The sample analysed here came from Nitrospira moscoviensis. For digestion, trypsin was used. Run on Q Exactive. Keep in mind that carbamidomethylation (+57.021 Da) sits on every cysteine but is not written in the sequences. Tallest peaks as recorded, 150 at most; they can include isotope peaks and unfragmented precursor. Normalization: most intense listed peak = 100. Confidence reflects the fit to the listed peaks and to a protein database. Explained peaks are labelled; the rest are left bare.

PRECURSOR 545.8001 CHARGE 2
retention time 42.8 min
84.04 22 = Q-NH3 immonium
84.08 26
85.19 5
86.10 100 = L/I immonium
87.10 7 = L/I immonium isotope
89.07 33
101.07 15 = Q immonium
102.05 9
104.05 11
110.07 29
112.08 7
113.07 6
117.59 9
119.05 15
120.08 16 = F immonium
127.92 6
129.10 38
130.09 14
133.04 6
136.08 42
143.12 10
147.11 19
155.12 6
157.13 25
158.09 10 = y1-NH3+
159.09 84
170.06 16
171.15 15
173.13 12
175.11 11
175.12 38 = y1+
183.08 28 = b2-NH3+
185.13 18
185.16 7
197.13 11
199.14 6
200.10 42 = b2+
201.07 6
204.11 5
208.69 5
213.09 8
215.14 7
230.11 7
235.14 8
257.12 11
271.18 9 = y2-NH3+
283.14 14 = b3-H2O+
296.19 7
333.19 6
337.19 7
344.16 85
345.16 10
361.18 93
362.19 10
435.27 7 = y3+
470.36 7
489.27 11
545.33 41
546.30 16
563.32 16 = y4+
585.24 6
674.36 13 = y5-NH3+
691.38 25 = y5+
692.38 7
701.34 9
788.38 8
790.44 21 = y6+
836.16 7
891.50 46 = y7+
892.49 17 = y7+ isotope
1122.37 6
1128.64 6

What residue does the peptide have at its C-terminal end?
Arginine, written R.

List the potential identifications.
AQTVQQFLR
Probability: 99%
Alternative assignments: n/a

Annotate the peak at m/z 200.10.
The signal at m/z 200.10 corresponds to b2+, namely the first 2 residues (AQ), charge 1+.

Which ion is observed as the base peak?
For m/z 86.10, the assignment is L/I immonium: the immonium ion of leucine or isoleucine.

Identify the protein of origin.
Putative Ribosomal RNA small subunit methyltransferase D (NITMOv2_2053, A0A0K2GBZ6), residues 97 to 105.